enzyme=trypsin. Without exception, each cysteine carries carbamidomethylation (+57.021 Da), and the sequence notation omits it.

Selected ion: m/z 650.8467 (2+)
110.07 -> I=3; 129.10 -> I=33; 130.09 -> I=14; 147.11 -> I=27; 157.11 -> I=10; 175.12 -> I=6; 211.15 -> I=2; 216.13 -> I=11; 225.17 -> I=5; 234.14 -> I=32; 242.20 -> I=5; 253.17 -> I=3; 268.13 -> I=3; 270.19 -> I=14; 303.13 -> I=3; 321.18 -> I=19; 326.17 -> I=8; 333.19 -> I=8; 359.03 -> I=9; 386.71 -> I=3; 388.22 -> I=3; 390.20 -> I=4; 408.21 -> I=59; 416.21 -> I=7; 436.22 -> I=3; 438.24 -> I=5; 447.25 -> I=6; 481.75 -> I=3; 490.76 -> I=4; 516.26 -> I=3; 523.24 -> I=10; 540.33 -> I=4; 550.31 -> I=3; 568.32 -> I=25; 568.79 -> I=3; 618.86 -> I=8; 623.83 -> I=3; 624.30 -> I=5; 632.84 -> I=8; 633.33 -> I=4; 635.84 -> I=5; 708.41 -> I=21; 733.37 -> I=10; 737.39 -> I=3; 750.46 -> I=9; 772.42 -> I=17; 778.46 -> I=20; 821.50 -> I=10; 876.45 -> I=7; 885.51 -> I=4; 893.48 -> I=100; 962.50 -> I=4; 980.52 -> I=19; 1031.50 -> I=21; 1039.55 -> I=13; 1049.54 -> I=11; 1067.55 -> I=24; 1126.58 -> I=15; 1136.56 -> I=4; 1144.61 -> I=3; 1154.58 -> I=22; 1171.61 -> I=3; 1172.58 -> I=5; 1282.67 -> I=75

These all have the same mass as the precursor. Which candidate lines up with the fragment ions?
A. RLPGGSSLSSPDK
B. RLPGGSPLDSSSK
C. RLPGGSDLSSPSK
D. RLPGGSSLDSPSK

B = RLPGGSPLDSSSK. b and y ions matched to peaks: 8 for A, 18 for B, 9 for C and 9 for D.

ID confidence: 0.99
Annotated peaks: [(129.10, "y1-H2O"), (130.09, "y1-NH3"), (147.11, "y1"), (211.15, "internal-LP"), (216.13, "y2-H2O"), (234.14, "y2"), (242.20, "a2"), (253.17, "b2-NH3"), (270.19, "b2"), (321.18, "y3"), (326.17, "internal-PLD"), (333.19, "b7^2"), (390.20, "y4-H2O"), (408.21, "y4"), (438.24, "b9-H2O^2"), (447.25, "b9^2"), (490.76, "b10^2"), (516.26, "y11^2"), (523.24, "y5"), (540.33, "a6"), (550.31, "b6-H2O"), (568.32, "b6"), (568.79, "b12-H2O^2"), (733.37, "y7"), (750.46, "a8"), (778.46, "b8"), (876.45, "b9-NH3"), (893.48, "b9"), (962.50, "b10-H2O"), (980.52, "b10"), (1031.50, "y11"), (1049.54, "b11-H2O"), (1067.55, "b11"), (1126.58, "y12-H2O"), (1154.58, "b12")]